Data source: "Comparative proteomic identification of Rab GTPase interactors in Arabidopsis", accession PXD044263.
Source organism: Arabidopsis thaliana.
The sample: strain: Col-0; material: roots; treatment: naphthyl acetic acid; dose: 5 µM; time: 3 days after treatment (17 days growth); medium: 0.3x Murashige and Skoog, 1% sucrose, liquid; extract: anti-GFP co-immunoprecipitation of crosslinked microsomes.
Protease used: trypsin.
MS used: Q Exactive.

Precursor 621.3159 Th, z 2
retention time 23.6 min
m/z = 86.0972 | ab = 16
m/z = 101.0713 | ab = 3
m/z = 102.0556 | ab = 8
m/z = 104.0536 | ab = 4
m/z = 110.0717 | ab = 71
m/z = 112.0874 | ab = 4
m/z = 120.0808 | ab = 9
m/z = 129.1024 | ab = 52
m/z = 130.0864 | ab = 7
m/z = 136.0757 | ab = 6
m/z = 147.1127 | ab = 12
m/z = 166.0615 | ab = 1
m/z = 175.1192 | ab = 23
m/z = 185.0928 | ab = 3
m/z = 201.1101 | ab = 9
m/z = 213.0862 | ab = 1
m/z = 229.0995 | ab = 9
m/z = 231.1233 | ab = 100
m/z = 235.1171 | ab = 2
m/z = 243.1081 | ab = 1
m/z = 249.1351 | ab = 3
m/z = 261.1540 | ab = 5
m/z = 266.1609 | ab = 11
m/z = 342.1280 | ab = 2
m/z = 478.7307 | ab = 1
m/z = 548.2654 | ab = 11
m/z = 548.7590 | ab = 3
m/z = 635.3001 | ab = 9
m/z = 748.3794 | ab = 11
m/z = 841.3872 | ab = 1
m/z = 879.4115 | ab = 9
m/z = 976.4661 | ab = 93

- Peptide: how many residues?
  Length: 10 residues.

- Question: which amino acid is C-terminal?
  Arginine [R].

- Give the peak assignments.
  175.1192 = y1 +R, 548.2654 = y4 +NQM, 635.3001 = y5 +S, 748.3794 = y6 +L, 879.4115 = y7 +M, 976.4661 = y8 +P, 266.1609 = b2 +KH, 548.7590 = y9-17(2+), 249.1351 = b2-17, 229.0995 = internal PM, 235.1171 = internal HP, 243.1081 = internal NQ, 86.0972 = Imm-L/I, 101.0713 = Imm-Q, 104.0536 = Imm-M, 110.0717 = Imm-H, 112.0874 = Imm-R-17

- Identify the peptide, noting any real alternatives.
  KHPMLSNQMR
Assignment confidence: 99%

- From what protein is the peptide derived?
  NADH dehydrogenase [ubiquinone] 1 beta subcomplex subunit 3-A (At2g02510, O64725), residues 20 to 29 (shared; other genes: 3).